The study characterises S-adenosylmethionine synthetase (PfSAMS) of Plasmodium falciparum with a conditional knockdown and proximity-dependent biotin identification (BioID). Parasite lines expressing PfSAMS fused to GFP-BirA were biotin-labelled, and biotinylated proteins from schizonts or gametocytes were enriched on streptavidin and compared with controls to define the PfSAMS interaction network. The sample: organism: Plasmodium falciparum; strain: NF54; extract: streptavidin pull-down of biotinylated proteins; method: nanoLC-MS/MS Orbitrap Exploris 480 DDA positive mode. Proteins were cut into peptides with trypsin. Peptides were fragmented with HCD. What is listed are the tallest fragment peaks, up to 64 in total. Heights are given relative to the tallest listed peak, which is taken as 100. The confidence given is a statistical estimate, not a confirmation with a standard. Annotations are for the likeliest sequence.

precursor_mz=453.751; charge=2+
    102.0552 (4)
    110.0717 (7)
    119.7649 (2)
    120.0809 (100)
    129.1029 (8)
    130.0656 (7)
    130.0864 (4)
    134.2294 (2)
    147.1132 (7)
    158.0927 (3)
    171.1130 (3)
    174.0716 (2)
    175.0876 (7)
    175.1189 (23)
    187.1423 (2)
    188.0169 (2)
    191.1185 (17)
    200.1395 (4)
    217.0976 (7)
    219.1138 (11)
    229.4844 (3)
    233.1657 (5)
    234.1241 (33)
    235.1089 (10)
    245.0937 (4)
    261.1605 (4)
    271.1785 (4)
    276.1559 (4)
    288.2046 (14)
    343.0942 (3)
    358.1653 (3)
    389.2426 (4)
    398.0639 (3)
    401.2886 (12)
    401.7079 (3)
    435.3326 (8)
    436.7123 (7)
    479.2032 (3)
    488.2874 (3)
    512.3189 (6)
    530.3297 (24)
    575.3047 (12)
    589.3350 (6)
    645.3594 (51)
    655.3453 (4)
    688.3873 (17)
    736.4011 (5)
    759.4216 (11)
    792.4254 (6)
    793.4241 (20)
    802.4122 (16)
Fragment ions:
102.0552: immonium E
120.0809: immonium F
129.1029: y1-H2O
130.0864: y1-NH3
147.1132: y1
191.1185: a2
219.1138: b2
276.1559: y2
389.2426: y3
575.3047: y5
688.3873: y6
759.4216: y7
Rank 1: FAIGELEK
P(correct): 0.99
Explained intensity: 37% | Bonds covered: 6 of 7 | Measured neutral mass: 905.487 Da
Looks chimeric with: NFDEILR (2+, m/z 453.74): y1 175.1189, y2 288.2046, y3 401.2886, y4 530.3297, y5 645.3594, y6 792.4254